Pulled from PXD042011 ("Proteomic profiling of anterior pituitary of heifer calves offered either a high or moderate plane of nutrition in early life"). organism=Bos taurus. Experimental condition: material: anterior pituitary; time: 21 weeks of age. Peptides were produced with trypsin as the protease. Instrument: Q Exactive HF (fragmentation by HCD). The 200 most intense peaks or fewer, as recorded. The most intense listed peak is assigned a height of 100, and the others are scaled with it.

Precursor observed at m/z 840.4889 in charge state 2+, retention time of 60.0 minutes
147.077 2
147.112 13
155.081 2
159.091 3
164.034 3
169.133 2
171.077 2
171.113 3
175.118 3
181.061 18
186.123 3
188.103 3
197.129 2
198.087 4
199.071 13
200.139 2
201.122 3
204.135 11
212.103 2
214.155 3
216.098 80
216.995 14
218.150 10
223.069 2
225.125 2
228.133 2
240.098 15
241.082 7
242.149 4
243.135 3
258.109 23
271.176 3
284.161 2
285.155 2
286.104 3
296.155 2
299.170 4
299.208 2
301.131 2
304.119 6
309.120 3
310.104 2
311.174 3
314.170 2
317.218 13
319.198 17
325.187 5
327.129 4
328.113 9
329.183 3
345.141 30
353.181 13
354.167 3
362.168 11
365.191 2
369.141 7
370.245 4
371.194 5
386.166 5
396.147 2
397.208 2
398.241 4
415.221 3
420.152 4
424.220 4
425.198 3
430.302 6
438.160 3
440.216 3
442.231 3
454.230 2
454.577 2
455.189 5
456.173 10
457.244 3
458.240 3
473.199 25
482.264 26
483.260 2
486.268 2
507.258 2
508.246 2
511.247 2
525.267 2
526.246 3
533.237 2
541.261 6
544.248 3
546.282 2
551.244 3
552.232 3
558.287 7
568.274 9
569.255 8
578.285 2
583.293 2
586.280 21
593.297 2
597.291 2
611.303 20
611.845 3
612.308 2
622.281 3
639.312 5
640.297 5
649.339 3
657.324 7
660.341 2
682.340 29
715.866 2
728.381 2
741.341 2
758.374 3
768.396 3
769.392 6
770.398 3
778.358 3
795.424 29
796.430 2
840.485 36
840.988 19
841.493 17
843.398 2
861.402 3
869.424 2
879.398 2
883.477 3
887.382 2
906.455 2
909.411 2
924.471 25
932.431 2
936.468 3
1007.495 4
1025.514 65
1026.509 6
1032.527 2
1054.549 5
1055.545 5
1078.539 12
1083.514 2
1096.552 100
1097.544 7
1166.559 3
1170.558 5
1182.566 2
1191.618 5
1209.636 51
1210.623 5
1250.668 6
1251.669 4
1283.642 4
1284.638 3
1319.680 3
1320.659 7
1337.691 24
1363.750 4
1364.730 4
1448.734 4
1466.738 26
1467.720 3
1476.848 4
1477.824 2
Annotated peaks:
- y1 +K, 147.112
- y2 +G, 204.135
- y3 +L, 317.218
- y4 +I, 430.302
- b2 +IE, 243.135
- b7, 883.477
- b9 +GN, 1054.549
- b11 +PV, 1250.668
- b12 +I, 1363.750
- b13 +L, 1476.848
- y2-18, 186.123
- y3-18, 299.208
- b2-18, 225.125
- b3-18, 354.167
- precursor^2, 840.485
- precursor^2 13C, 840.988
- precursor^2 13C2, 841.493
- b9 13C, 1055.545
- b11 13C, 1251.669
Peptide candidates:
1. IEEIRLEGNPVILGK	90%
Mods: none | Molecular formula: C75H130N20O23 | Monoisotopic mass: 1678.9618 Da | Protein: Mimecan (OGN, P19879) | Residues: 268-282 | Neutral mass: 1678.963 Da | Residues whose order the peaks leave open: I1-E2, E3-E7, G8-N9, P10-V11
Probable co-eluting peptide: LGGAVLSFSEATSSVQK [z=2] - b2 171.113, b3 228.133, b4 299.170, b5 398.241, b11 1032.527, y11 1170.558, y12 1283.642